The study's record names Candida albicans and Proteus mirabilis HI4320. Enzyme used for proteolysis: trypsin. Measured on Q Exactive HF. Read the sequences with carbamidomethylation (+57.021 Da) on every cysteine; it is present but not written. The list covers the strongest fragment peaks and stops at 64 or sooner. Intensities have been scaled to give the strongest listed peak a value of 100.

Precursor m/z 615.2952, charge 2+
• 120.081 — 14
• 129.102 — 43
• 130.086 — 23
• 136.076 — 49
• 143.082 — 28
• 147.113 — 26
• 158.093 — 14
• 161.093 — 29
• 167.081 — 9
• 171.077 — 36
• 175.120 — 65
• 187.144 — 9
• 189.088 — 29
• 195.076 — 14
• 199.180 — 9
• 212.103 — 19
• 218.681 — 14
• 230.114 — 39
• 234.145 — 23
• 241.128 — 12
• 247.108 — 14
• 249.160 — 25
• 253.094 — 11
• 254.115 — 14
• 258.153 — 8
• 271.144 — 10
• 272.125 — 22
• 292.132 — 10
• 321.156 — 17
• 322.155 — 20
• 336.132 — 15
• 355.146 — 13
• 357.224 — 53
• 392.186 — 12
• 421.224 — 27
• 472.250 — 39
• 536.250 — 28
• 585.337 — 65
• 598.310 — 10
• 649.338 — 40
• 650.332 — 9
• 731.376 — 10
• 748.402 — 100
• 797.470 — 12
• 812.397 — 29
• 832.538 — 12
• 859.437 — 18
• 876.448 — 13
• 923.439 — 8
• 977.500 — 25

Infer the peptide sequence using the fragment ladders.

From precursor m/z 615.2952 and charge 2+, the neutral mass comes to 1228.576 Da.

Starting from water plus a proton (19.018), the y series reads from the C-terminus:
y1 175.120: +156.102 = R
y2 322.155: +147.035 = M(+15.99)
y3 421.224: +99.069 = V
y4 536.250: +115.026 = D
y5 649.338: +113.088 = L/I
y6 812.397: +163.059 = Y
Spacing between the final y ion and MH+: 417.19 = a gap that this step does not resolve

So far the sequence reads [417.19 Da]YLDVM[Oxidation]R, with masses in place of the unread parts. I and L are not distinguished.

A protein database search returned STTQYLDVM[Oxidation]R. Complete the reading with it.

417.19 = STTQ (calculated 417.186)
Peptide mass: 1228.576 Da (calculated).

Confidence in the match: 99%
Peak identities: 136.076 [imm(Y)], 158.093 [y1-NH3], 161.093 [a2], 171.077 [b2-H2O], 175.120 [y1], 189.088 [b2], 272.125 [b3-H2O], 322.155 [y2], 357.224 [y3-CH4SO], 392.186 [internal YLD], 421.224 [y3], 472.250 [y4-CH4SO], 536.250 [y4], 585.337 [y5-CH4SO], 649.338 [y5], 748.402 [y6-CH4SO], 812.397 [y6], 923.439 [y7-NH3]